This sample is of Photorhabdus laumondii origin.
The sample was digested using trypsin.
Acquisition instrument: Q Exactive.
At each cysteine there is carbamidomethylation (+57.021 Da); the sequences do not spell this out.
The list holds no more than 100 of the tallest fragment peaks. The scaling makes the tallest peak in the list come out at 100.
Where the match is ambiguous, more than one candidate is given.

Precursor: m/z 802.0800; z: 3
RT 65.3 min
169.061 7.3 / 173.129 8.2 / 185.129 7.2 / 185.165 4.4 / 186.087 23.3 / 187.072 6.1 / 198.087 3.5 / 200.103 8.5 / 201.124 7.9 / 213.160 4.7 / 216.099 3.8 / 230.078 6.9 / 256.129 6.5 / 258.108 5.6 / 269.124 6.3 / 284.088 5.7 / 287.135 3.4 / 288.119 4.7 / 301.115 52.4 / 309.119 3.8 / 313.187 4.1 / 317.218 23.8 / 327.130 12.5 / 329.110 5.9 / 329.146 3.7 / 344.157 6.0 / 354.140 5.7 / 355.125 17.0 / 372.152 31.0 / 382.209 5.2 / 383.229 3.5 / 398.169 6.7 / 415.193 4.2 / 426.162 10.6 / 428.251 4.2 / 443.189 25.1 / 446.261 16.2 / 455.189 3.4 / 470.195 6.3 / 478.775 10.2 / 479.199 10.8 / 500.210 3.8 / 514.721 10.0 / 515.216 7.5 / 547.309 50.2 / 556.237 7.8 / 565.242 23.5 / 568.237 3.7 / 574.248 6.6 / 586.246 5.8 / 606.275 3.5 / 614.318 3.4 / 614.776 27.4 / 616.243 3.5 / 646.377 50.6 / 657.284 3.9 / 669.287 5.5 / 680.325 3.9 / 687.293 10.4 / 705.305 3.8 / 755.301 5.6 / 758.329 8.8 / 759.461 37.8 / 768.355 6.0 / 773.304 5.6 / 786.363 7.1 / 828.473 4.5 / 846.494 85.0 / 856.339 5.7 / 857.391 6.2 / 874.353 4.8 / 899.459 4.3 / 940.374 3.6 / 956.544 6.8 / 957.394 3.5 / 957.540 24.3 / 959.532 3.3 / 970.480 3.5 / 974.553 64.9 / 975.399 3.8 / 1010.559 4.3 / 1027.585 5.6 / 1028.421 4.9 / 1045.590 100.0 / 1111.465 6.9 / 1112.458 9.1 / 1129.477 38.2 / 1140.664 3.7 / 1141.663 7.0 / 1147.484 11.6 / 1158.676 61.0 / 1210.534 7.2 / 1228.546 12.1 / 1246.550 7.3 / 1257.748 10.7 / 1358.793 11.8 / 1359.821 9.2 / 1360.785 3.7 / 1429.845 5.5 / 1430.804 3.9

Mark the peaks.
ion	m/z
y3	317.22
y4	446.26
y5	547.31
y6	646.38
y7	759.46
y8	846.49
y9	974.55
y10	1045.59
y11	1158.68
y12	1257.75
y13	1358.79
b2	186.09
b3	301.12
b4	372.15
b5	443.19
b6	500.21
b9	773.30
b10	874.35
b11	975.40
b13	1147.48
b14	1246.55
y4-H2O	428.25
y9-H2O	956.54
y9-H2O 2+	478.78
y10-H2O	1027.59
y11-H2O	1140.66
b2-NH3	169.06
b3-NH3	284.09
b4-H2O	354.14
b4-NH3	355.13
b5-NH3	426.16
b9-H2O	755.30
b10-H2O	856.34
b11-H2O	957.39
b12-H2O	1028.42
b13-H2O	1129.48
b14-H2O	1228.55
a4	344.16
a5	415.19
internal TV-CO	173.13
internal LA	185.13
internal VL-CO	185.17
internal DA	187.07
internal QS-H2O	198.09
internal AQ	200.10
internal TV	201.12
internal VL	213.16
internal QS	216.10
internal ND	230.08
internal DAA	258.11
internal AQS-H2O	269.12
internal AQS	287.14
internal TEG	288.12
internal LAQ	313.19

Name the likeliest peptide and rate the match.
ANDAAGDGTTTATVLAQSIVTEGLK
Probability: 99%